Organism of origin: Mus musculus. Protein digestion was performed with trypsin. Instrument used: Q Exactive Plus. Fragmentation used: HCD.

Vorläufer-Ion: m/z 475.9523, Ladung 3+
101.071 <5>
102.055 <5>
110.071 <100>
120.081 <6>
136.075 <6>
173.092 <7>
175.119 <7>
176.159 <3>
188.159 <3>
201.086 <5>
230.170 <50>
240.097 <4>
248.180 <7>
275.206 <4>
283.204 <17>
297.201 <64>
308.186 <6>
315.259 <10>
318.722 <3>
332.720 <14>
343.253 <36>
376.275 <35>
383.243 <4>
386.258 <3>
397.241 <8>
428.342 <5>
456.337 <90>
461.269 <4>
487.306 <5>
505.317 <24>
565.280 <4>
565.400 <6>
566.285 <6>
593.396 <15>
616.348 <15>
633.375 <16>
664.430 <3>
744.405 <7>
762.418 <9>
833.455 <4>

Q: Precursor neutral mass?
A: In daltons, 1424.835, from (m/z − 1.00728) × 3.

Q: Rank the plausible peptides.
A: [+229.1629]-ILHAEQEK[+229.1629]
Match confidence: high

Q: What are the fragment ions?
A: 101.07: immonium Q; 102.06: immonium E; 110.07: immonium H; 173.09: int AE-CO; 201.09: int AE; 230.17: tag ion; 297.20: b3 2+; 308.19: y3-H2O 2+; 315.26: a1; 332.72: b4 2+; 343.25: b1; 376.28: y1; 397.24: b5 2+; 428.34: a2; 456.34: b2; 461.27: b6 2+; 487.31: y2-H2O; 505.32: y2; 565.40: a3; 593.40: b3; 616.35: y3-NH3; 633.38: y3; 664.43: b4; 744.41: y4-H2O; 762.42: y4; 833.46: y5

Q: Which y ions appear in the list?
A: y1, y2, y3, y4 and y5.

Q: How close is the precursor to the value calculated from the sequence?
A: The theoretical value, m/z 475.9537, yields a relative error of -3.0 ppm.

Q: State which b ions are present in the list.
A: b1, b2, b3, b4, b5 and b6.